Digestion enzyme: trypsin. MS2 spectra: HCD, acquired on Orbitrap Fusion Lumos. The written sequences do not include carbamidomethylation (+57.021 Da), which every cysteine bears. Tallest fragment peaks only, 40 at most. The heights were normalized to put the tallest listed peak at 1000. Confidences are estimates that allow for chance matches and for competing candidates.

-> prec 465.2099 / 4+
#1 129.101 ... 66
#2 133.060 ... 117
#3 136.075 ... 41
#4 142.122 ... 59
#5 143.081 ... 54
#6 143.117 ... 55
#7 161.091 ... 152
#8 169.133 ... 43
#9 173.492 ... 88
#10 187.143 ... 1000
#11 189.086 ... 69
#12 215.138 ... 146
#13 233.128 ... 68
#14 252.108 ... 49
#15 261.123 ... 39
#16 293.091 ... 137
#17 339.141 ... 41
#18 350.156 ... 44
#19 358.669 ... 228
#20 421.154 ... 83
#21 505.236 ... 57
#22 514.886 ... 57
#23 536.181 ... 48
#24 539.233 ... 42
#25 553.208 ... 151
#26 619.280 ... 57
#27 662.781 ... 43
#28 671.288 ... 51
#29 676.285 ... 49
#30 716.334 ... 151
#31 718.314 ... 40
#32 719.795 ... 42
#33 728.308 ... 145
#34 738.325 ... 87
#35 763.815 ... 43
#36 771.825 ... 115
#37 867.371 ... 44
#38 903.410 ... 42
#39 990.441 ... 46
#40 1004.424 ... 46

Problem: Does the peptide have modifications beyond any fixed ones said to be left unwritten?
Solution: No modification to report.

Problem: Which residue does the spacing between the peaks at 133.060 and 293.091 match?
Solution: That is a gap of 160.031, so it matches cysteine (C) with carbamidomethylation (residue mass 160.031).

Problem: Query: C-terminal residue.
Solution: Asparagine [N].

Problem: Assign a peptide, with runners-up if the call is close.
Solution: TLTSGGHAEHEGKPYCN [confident, 99%]

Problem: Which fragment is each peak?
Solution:
* 133.06 = y1
* 136.08 = imm(Y)
* 161.09 = internal TS-CO
* 187.14 = a2
* 189.09 = internal TS
* 215.14 = b2
* 233.13 = internal PY-CO
* 252.11 = internal GGH
* 261.12 = internal PY
* 293.09 = y2
* 339.14 = internal SGGH
* 421.15 = internal PYC
* 514.89 = y14+++
* 536.18 = y4-NH3
* 553.21 = y4
* 671.29 = y11++
* 719.80 = y13-NH3++
* 728.31 = y13++
* 738.33 = y6
* 771.83 = y14++
* 867.37 = y7
* 1004.42 = y8

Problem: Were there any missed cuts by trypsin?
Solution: None.